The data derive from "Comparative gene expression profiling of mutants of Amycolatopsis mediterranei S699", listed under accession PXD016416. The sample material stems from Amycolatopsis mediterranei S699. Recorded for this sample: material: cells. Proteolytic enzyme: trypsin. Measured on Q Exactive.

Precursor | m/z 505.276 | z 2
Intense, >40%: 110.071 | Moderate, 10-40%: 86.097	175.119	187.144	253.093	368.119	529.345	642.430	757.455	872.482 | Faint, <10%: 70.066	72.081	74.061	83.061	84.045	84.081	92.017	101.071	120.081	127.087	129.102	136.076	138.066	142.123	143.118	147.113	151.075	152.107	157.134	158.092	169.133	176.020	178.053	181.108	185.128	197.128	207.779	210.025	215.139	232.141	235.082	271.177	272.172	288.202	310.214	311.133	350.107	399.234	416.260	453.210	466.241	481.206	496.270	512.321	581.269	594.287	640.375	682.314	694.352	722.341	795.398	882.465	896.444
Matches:
#1 HDDILGAIR (99%)
Molecular formula: C43H72N14O14 | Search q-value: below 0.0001 | Taxon: Amycolatopsis mediterranei | Neutral mass: 1008.537 Da
Ion assignments:
* 175.12 = y1
* 288.20 = y2
* 416.26 = y4
* 529.35 = y5
* 642.43 = y6
* 757.46 = y7
* 872.48 = y8
* 253.09 = b2
* 368.12 = b3
* 481.21 = b4
* 594.29 = b5
* 722.34 = b7
* 158.09 = y1-NH3
* 271.18 = y2-NH3
* 399.23 = y4-NH3
* 512.32 = y5-NH3
* 235.08 = b2-H2O
* 350.11 = b3-H2O
* 453.21 = a4
* 694.35 = a7
* 496.27 = parent-H2O++
* 157.13 = internal-AI-CO
* 185.13 = internal-AI
* 86.10 = imm L/I
* 110.07 = imm H